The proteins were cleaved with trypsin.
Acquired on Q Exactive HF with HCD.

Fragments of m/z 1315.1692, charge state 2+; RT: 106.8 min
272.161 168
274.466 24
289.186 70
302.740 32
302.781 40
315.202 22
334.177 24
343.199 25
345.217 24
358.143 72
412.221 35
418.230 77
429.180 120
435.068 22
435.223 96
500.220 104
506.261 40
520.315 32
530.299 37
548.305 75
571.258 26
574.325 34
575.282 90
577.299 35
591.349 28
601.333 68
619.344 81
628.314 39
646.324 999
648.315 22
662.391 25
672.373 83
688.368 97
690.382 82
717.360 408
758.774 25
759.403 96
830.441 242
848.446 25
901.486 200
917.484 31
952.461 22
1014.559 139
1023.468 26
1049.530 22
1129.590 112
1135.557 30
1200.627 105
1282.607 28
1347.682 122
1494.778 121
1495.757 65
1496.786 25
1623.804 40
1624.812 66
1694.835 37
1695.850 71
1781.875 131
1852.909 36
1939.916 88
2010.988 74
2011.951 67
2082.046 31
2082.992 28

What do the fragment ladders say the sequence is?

For precursor m/z 1315.1692 and charge 2+: neutral mass 2628.324 Da.

y ladder from the C-terminus, baseline water + proton = 19.018:
y? 289.186: +270.168 = an unread stretch
y? 418.230: +129.044 = E
y? 646.324: +228.094 = a gap consistent with D + L/I, or E + V, or M + P, or N + N
y? 717.360: +71.036 = A
y? 830.441: +113.081 = L/I
y? 901.486: +71.045 = A
y? 1014.559: +113.073 = L/I
y? 1129.590: +115.031 = D
y? 1200.627: +71.037 = A
y? 1347.682: +147.055 = F
y? 1623.804: +276.122 = a gap consistent with E + F
y? 1694.835: +71.031 = A
y? 1781.875: +87.040 = S
y? 1852.909: +71.034 = A
y? 2010.988: +158.079 = a gap consistent with A + S, or G + T
Subtract the last y ion from the whole peptide (MH+): 618.34 = an unread stretch

b series (read from the N-terminus; start 1.007, a proton):
b? 272.161: +271.154 = an unread stretch
b? 435.223: +163.062 = Y
b? 548.305: +113.082 = L/I
b? 619.344: +71.039 = A
b? 690.382: +71.038 = A
b? 848.446: +158.064 = a gap consistent with A + S, or G + T
b? 1135.557: +287.111 = a gap consistent with T + W
b? 1282.607: +147.050 = F

b 690.382 plus y 1852.909 differs from the neutral mass plus two protons by 87.05 = S
b 1135.557 plus y 1623.804 differs from the neutral mass plus two protons by 129.02 = E

The steps fix [gap 271.154]YLAASASAEFFADLALA[gap 228.094]E[gap 270.168], where a mass stands for residues that they leave open. Any L could be I.

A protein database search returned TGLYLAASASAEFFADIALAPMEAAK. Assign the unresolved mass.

TGL accounts for the 271.154 gap (calc. 271.153).
PM accounts for the 228.094 gap (calc. 228.093).
AAK accounts for the 270.168 gap (calc. 270.169).
Calculated mass 2628.315 Da; observed 2628.324 Da.

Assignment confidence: 0.99
Peak labels: {"272.16": "b3", "289.19": "y3", "334.18": "int GLY", "343.20": "int LAAS", "358.14": "int PME", "418.23": "y4", "429.18": "int APME", "435.22": "b4", "520.32": "a5", "530.30": "b5-H2O", "548.31": "b5", "591.35": "a6", "601.33": "b6-H2O", "619.34": "b6", "628.31": "y6-H2O", "646.32": "y6", "672.37": "b7-H2O", "690.38": "b7", "717.36": "y7", "759.40": "b8-H2O", "830.44": "y8", "848.45": "b9", "901.49": "y9", "917.48": "b10-H2O", "1014.56": "y10", "1129.59": "y11", "1135.56": "b12", "1200.63": "y12", "1282.61": "b13", "1347.68": "y13", "1494.78": "y14", "1623.80": "y15", "1624.81": "y15 13C", "1694.84": "y16", "1695.85": "y16 13C", "1781.88": "y17", "1852.91": "y18", "1939.92": "y19", "2010.99": "y20", "2082.05": "y21"}